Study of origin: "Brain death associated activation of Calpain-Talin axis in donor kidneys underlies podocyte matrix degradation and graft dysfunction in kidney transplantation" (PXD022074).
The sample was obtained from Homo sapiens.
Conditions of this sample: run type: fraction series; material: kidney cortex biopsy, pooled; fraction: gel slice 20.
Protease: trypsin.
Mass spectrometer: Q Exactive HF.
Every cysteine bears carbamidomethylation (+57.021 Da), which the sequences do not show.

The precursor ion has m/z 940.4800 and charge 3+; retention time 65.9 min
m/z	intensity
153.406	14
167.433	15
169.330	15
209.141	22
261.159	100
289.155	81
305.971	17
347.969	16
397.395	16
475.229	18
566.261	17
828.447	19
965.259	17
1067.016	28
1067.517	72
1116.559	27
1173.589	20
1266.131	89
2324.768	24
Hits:
- [Delta:H(2)C(2)]-YVWLVYEQDRPLKCDEPILSNR - 0.35
- none of these - 0.65
Measured neutral mass: 2818.418 Da
Annotation:
261.159: a2
289.155: b2
475.229: b3
828.447: y7
1067.016: y17++
1116.559: y18++
1266.131: b20++